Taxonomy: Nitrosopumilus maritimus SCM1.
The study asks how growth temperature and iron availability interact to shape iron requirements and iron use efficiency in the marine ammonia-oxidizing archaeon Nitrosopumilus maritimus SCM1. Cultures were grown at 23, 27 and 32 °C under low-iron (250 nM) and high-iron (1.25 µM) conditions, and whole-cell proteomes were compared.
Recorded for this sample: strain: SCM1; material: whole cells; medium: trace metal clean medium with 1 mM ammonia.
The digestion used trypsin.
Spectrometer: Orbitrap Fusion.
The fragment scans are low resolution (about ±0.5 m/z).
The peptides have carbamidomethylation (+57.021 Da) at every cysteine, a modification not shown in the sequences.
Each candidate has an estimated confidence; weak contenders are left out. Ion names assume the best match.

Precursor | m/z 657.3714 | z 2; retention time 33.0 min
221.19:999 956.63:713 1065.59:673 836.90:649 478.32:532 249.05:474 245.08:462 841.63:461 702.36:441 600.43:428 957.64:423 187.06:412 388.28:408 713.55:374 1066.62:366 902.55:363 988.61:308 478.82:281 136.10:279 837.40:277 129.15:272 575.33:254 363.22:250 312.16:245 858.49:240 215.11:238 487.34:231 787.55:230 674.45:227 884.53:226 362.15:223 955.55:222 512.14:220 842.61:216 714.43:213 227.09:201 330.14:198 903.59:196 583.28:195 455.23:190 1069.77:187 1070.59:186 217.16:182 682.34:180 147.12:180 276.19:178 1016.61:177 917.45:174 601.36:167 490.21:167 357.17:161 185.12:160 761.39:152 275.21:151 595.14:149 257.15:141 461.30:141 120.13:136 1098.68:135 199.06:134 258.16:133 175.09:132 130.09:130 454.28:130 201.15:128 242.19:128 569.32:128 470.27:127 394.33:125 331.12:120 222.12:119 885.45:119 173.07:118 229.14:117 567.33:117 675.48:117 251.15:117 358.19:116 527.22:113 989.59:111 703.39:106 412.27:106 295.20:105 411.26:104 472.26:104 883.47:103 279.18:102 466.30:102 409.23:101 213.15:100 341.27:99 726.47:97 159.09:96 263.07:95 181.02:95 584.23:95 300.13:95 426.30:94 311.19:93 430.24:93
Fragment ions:
147.12  y1+ +K
275.21  y2+ +Q
388.28  y3+ +L
487.34  y4+ +V
600.43  y5+ +L
713.55  y6+ +I
841.63  y8+ +GA
956.63  y9+ +D
478.82  y9++
1069.77  y10+ +I
245.08  b2+ +ED
358.19  b3+ +I
129.15  y1-H2O+
257.15  y2-H2O+
227.09  b2-H2O+
455.23  b4-H2O+
512.14  b5-H2O+
583.28  b6-H2O+
217.16  a2+
330.14  a3+
584.23  b6-H2O+ iso1
842.61  y8+ iso1
957.64  y9+ iso1
Match: EDIDGAILVLQK (0.99)
Formula: C58H100N14O20
Theoretical neutral mass: 1312.7238 Da
Backbone bonds with an ion: 9 of 11
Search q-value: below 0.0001
Protein's organism: Nitrosopumilus maritimus
Precursor neutral mass: 1312.728 Da